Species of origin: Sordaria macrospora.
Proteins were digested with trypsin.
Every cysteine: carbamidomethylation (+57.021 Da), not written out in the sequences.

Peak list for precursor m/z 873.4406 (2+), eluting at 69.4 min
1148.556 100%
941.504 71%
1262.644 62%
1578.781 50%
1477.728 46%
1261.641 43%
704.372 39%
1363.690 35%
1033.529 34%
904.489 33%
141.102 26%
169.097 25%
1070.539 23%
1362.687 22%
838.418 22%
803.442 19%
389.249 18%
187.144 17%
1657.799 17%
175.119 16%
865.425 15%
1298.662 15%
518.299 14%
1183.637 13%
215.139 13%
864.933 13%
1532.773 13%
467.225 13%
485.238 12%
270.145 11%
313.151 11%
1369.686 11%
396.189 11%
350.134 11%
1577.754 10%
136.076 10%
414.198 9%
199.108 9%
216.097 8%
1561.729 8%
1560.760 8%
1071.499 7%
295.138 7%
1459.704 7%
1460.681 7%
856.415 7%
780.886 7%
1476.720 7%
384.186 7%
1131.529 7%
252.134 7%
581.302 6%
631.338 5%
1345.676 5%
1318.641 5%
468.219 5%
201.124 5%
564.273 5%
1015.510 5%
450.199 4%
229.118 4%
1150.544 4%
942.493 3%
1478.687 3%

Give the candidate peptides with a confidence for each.
1. APTNTIDETVWETLR (confidence 99%)

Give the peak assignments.
y9: 1148.56
y10 M+1: 1262.64
y10: 1261.64
y5: 704.37
y11 M+1: 1363.69
y8: 1033.53
y7: 904.49
a2: 141.10
b2: 169.10
y11: 1362.69
y6: 803.44
y3: 389.25
TI-CO internal: 187.14
y14-NH3: 1657.80
y1: 175.12
y4: 518.30
TI internal: 215.14
parent-NH3++: 864.93
b5-H2O: 467.23
b5: 485.24
b3: 270.15
PTN internal: 313.15
PTNT internal: 414.20
PT internal: 199.11
TN internal: 216.10
y13-NH3: 1560.76
PTN-H2O internal: 295.14
y12-NH3: 1459.70
y13-NH3++: 780.89
y12: 1476.72
b4: 384.19
y9-NH3: 1131.53
b3-H2O: 252.13
y11-NH3: 1345.68
TV internal: 201.12
y8-H2O: 1015.51
ID internal: 229.12

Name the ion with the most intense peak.
m/z 1148.556 = y9; the last 9 residues (DETVWETLR), charge 1+.